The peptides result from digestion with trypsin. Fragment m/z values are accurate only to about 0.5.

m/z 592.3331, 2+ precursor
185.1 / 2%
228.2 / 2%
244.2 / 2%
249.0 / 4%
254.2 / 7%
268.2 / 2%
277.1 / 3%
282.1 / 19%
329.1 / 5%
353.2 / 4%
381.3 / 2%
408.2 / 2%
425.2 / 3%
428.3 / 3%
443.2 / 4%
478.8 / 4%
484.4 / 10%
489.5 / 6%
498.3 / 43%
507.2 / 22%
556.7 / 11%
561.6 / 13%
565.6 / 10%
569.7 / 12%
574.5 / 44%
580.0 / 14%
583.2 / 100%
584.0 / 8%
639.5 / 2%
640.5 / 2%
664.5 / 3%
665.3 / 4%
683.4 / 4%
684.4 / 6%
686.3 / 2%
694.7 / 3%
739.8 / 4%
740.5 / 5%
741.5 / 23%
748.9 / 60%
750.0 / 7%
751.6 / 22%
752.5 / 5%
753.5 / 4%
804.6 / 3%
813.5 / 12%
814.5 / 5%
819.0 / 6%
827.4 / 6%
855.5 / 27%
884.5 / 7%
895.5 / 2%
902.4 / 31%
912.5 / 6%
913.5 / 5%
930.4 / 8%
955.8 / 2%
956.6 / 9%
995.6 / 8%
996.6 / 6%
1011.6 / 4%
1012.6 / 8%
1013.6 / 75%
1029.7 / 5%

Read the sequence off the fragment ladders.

The neutral mass is 1182.652 Da for the 2+ precursor at m/z 592.3331.

y series (read from the C-terminus; start 19.018, water plus a proton):
y? 254.2: +235.2 = an unassigned stretch
y? 353.2: +99.0 = V
y? 484.4: +131.2 = M
y? 684.4: +200.0 = a mass that would fit A + E, or L/I + S, or T + V
y? 741.5: +57.1 = G
y? 855.5: +114.0 = N
y? 956.6: +101.1 = T
y? 1013.6: +57.0 = G
Whole peptide (MH+) minus the last y ion: 170.1 = a mass that would fit A + V, or G + L/I

Take a proton (1.007) as the start and read the b series from the N-terminus:
b? 228.2: +227.2 = a mass that would fit A + R, or K/Q + V, or L/I + N
b? 329.1: +100.9 = T
b? 930.4: +601.3 = an unassigned stretch
b? 1029.7: +99.3 = V
Spacing between the final b ion and MH+ minus water: 135.9 = an unassigned stretch

Putting the steps together: [170.1 Da]GTNG[200.0 Da]MVV[135.9 Da]. This is not a full sequence.

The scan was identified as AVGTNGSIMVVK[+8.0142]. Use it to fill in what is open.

AV weighs 170.106, for the gap of 170.1.
SI weighs 200.116, for the gap of 200.0.
K[+8.0142] weighs 136.109, for the gap of 135.9.
Peptide mass: 1182.652 Da (calculated).

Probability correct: 99%
Labelled peaks: y(2) 254.2 | y(3) 353.2 | y(4) 484.4 | y(6) 684.4 | y(7) 741.5 | y(8) 855.5 | y(8)^2 428.3 | y(9) 956.6 | y(9)^2 478.8 | y(10) 1013.6 | y(10)^2 507.2 | y(11)^2 556.7 | b(3) 228.2 | b(4) 329.1 | b(10) 930.4 | b(11) 1029.7 | y(10)-H2O 995.6 | y(10)-H2O^2 498.3 | b(5)-H2O 425.2 | b(8)-NH3 683.4 | b(9)-H2O 813.5 | b(10)-H2O 912.5 | b(11)-H2O 1011.6 | b(11)-NH3 1012.6 | precursor-H2O^2 583.2